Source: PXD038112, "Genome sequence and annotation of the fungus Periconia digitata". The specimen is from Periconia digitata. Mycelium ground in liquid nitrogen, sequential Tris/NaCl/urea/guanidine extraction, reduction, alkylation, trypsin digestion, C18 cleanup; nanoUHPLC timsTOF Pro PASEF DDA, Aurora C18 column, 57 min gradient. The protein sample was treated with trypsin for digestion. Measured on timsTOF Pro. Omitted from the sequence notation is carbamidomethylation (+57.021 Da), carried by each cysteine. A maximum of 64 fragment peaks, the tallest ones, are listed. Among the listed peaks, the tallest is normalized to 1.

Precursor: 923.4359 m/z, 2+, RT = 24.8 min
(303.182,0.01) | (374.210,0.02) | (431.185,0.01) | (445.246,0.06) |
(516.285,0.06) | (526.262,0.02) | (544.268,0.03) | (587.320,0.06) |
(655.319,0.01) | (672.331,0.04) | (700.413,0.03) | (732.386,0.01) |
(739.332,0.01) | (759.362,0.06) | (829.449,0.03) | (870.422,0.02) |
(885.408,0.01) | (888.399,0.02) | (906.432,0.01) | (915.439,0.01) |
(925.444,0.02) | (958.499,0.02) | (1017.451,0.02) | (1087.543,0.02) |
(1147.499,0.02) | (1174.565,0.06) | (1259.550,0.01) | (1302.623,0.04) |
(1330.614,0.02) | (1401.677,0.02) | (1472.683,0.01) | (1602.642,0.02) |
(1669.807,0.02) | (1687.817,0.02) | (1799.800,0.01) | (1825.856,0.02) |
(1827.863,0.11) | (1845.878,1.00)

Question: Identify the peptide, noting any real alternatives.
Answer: {"SANASLQSEEELAAAAQR": "confident, 99%"}

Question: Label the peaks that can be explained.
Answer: 303.182 is y_2 +QR | 374.210 is y_3 +A | 445.246 is y_4 +A | 516.285 is y_5 +A | 587.320 is y_6 +A | 700.413 is y_7 +L | 829.449 is y_8 +E | 958.499 is y_9 +E | 1087.543 is y_10 +E | 1174.565 is y_11 +S | 1302.623 is y_12 +Q | 1687.817 is y_16 | 431.185 is b_5 | 544.268 is b_6 +L | 672.331 is b_7 +Q | 759.362 is b_8 +S | 888.399 is b_9 +E | 1017.451 is b_10 +E | 1259.550 is b_12 +EL | 1330.614 is b_13 +A | 1401.677 is b_14 +A | 1472.683 is b_15 +A | 1669.807 is y_16-H2O | 526.262 is b_6-H2O | 1845.878 is precursor